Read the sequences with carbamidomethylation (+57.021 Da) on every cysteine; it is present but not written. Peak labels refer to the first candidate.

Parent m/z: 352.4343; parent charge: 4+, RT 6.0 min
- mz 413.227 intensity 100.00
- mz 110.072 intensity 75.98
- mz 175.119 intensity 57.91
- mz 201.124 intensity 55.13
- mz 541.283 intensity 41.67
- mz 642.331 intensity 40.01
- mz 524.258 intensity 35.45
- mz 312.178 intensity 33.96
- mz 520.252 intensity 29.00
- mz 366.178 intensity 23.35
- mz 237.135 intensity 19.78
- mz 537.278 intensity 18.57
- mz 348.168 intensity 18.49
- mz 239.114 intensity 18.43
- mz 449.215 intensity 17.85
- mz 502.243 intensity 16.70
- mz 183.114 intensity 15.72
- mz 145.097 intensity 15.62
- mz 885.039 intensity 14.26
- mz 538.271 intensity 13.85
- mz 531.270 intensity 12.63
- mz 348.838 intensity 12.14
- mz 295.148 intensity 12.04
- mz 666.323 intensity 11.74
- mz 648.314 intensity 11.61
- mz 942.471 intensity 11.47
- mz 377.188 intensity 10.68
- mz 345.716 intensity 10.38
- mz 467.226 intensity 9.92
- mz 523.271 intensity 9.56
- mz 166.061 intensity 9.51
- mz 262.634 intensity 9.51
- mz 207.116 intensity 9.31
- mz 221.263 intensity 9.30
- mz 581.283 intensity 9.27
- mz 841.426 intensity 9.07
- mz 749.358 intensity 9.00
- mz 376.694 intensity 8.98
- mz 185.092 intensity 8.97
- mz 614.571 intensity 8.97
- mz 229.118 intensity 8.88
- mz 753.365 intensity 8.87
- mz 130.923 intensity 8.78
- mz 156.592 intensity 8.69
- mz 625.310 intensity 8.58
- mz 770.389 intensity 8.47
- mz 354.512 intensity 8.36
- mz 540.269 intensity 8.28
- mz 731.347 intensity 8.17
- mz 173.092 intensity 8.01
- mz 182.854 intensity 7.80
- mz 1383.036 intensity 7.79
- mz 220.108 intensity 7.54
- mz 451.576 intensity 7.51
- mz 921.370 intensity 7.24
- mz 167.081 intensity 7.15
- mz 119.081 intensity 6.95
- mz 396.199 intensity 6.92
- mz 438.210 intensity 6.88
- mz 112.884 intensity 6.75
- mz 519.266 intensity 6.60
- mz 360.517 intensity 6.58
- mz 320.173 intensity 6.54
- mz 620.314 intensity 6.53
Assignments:
mz,ion
110.07,Imm-H
145.10,int(TA-CO)
156.59,y2++
173.09,int(TA)
175.12,y1+
201.12,a2+
207.12,y3++
229.12,b2+
237.14,int(VH)
239.11,int(HT)
262.63,y4-NH3++
295.15,y2-NH3+
312.18,y2+
348.17,int(EVH-H2O)
360.52,y9+++
366.18,int(EVH)
376.69,y6-H2O++
377.19,y6-NH3++
396.20,y3-NH3+
413.23,y3+
438.21,int(HTAQ)
467.23,int(EVHT)
523.27,y4-H2O+
524.26,y4-NH3+
531.27,y9-H2O++
540.27,y9++
541.28,y4+
625.31,y5-NH3+
642.33,y5+
753.37,y6-NH3+
770.39,y6+
841.43,y7+
942.47,y8+
Match: VEVHTAQTQTHR (prob. 99%)
Mods: none
Chemical formula: C58H95N21O20
Calculated mass: 1405.7062 Da
Error: +1.3 ppm
Matched intensity: 69%

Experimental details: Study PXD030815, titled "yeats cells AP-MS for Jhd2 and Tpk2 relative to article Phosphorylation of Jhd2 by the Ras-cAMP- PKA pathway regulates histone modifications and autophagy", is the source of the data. The sample was obtained from Saccharomyces cerevisiae. Recorded for this sample: material: affinity-purified protein complexes from cell lysate; medium: YPD rich medium; time: grown to OD600 1.0; extract: anti-FLAG or IgG bead affinity purification, on-bead trypsin digest. The protein sample was treated with trypsin for digestion. The measurements used Q Exactive HF as the mass spectrometer and HCD for fragmentation.